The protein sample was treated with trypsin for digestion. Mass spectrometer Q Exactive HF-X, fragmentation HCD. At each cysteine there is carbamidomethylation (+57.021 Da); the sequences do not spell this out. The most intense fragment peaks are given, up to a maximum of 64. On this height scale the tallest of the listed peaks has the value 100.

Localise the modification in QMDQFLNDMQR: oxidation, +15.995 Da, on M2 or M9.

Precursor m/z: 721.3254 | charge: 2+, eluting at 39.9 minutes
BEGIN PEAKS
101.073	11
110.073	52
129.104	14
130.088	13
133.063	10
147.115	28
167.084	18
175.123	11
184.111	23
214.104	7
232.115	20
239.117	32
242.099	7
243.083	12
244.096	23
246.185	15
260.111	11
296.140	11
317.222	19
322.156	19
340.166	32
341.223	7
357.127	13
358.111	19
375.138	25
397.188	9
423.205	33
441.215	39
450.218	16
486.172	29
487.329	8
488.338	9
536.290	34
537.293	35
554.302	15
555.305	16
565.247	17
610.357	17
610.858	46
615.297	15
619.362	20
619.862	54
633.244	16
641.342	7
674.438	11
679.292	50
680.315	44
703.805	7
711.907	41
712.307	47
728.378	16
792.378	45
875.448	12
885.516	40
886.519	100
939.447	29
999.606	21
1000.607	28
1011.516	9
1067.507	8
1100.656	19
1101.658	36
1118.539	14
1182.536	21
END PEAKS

It sits on M9: QMDQFLNDM[+15.9949]QR. The observation of y5+ at 679.292, y6+ at 792.378 and y7+ at 939.447 is consistent with M9 and inconsistent with M2.

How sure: 0.99
Assignments: 101.07: a1+; 175.12: y1+; 232.12: a2+; 242.10: b2-H2O+; 243.08: b2-NH3+; 260.11: b2+; 357.13: b3-H2O+; 358.11: b3-NH3+; 375.14: b3+; 450.22: y3+; 486.17: b4-NH3+; 565.25: y4+; 633.24: b5-NH3+; 679.29: y5+; 728.38: y6-CH4SO+; 792.38: y6+; 875.45: y7-CH4SO+; 939.45: y7+; 1067.51: y8+; 1118.54: y9-CH4SO+; 1182.54: y9+